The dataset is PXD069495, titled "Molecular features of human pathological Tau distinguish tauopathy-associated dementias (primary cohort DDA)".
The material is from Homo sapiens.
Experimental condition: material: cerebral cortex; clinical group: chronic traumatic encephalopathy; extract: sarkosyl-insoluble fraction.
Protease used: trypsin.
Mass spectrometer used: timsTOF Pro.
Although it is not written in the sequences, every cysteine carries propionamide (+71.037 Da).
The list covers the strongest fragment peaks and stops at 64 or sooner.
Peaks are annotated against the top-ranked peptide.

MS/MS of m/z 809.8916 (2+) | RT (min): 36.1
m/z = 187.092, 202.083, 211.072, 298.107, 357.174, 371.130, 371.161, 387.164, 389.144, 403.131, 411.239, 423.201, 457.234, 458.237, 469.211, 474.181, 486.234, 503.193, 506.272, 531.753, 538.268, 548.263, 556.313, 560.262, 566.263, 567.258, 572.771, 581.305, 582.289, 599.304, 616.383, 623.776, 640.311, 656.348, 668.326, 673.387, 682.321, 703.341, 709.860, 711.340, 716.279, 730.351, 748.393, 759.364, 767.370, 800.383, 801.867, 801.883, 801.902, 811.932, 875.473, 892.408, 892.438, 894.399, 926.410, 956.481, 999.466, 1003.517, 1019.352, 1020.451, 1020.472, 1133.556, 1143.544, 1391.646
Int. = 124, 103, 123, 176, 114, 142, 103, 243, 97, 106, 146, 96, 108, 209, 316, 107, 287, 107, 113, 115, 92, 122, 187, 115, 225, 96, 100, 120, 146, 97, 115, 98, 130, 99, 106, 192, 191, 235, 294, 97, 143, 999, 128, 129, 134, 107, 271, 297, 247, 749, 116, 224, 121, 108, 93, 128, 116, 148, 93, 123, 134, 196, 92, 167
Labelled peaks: y4 = 560.262, y7 +GFQ = 892.408, y8 +Q = 1020.472, y9 +L = 1133.556, b2 +NS = 202.083, b4 +AN = 387.164, b5 +V = 486.234, b6-H2O = 581.305, b6-NH3 = 582.289, b8-NH3 = 767.370, a5 = 458.237
Call: NSANVLQGFQM[Oxidation]HTR - strong
Mods: oxidation on M11
Elemental formula: C67H107N23O22S
Bonds covered: 6 of 13
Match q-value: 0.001
Organism: Homo sapiens
Precursor neutral mass: 1617.769 Da
Termini: one end was not made by the enzyme
Order taken from the database: N1-S2, A3-N4, G8-Q10, M11-R14